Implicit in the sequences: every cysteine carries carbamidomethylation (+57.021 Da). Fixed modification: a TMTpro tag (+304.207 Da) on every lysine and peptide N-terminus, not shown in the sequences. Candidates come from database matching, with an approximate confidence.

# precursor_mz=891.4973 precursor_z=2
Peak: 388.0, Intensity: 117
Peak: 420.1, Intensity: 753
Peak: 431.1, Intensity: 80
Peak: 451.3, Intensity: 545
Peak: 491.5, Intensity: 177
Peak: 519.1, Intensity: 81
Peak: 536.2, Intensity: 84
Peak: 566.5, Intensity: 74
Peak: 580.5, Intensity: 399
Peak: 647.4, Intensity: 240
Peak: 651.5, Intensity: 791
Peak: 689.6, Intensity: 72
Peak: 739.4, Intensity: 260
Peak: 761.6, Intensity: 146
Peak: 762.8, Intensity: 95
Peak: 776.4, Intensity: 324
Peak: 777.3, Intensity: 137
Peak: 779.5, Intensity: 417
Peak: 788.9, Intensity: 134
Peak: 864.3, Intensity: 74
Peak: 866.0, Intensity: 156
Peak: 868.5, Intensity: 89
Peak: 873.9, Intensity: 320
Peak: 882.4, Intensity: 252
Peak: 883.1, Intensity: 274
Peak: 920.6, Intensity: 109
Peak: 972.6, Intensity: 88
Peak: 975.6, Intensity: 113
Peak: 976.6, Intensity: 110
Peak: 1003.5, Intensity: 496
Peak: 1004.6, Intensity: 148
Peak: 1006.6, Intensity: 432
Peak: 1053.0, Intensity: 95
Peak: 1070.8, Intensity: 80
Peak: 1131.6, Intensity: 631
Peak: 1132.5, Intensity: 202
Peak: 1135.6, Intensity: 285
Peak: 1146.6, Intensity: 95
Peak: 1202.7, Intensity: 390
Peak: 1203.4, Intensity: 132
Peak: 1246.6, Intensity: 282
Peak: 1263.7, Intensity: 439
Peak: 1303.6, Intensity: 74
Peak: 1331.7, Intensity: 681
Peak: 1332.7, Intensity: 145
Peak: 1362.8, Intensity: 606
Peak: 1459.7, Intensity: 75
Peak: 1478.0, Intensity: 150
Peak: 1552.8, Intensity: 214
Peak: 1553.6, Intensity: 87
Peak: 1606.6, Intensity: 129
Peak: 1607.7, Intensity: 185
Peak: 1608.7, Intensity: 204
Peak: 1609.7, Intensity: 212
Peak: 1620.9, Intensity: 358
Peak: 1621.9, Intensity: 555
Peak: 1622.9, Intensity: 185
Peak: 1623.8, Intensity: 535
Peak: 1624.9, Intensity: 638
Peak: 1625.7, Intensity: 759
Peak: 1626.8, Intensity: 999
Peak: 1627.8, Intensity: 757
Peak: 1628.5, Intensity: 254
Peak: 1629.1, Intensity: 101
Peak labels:
mz,ion
451.3,y1 +K
580.5,y2 +E
651.5,y3 +A
779.5,y4 +Q
1006.6,y6 +NL
1135.6,y7 +E
1263.7,y8 +Q
1362.8,y9 +V
420.1,b1 +D
647.4,b3 +VQ
776.4,b4 +E
1003.5,b6 +NL
1131.6,b7 +Q
1202.7,b8 +A
1331.7,b9 +E
1246.6,y8-NH3
1303.6,a9
882.4,parent-H2O^2+
777.3,b4 isotope
1004.6,b6 isotope
1132.5,b7 isotope
1332.7,b9 isotope
Sequence: DVQENLQAEK, probability 99%
Elemental formula: C64[13C]14H130N16[15N]4O26
Monoisotopic mass: 1780.9816 Da
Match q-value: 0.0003
Organism: Mus musculus
Precursor neutral mass: 1780.980 Da
Stretches of unproven order: N5-L6

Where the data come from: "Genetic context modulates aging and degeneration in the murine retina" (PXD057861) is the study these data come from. The sample originates from Mus musculus. Sample conditions: material: retina; mixed conditions: nine mouse strains at 4, 12 and 18 months, both sexes, plus pooled carrier channel. Protease used: trypsin. Spectra from Orbitrap Eclipse, fragmentation method CID. Fragments were measured at unit resolution, so match them within 0.5 m/z.